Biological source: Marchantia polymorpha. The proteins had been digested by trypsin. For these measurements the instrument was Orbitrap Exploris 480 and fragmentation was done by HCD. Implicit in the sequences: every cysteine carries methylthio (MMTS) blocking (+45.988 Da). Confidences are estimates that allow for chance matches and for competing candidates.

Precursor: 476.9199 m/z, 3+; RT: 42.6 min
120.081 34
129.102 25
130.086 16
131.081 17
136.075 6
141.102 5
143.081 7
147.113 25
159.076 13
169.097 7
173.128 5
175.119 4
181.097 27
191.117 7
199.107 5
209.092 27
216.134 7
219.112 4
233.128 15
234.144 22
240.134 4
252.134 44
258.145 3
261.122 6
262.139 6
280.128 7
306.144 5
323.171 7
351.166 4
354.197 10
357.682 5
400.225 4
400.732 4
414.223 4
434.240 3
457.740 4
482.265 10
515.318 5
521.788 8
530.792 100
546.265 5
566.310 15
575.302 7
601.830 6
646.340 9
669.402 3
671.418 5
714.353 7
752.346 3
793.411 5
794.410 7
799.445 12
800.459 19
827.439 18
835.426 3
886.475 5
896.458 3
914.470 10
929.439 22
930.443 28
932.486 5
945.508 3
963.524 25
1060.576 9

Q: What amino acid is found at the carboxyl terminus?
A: Lysine (K)

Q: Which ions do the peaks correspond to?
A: y1 +K (147.113), y2 +S (234.144), y5 +PAL (515.318), y6 +R (671.418), y7 +E (800.459), y7++ (400.732), y8 +Y (963.524), y8++ (482.265), y9 +P (1060.576), y9++ (530.792), y10++ +A (566.310), y11++ +A (601.830), y1-H2O (129.102), y1-NH3 (130.086), y2-H2O (216.134), y8-H2O (945.508), y9-H2O++ (521.788), b2-H2O (209.092), b3-H2O (280.128), b4-H2O (351.166), a2 (199.107), internal-PA-CO (141.102), internal-AA (143.081), internal-PA (169.097), internal-PY-CO (233.128), internal-PAA (240.134), internal-PY (261.122), internal-PYER (546.265), internal-PYERPA (714.353), Imm-Y (136.075)

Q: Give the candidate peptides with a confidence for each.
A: EPAAPYERPALSK
Estimated probability: 99%
Probable second peptide in the scan: SAFAVAEEK, charge 2, m/z 476.24; its peaks: b2 (159.076), b3 (306.144), y5 (575.302), y6 (646.340), y7 (793.411)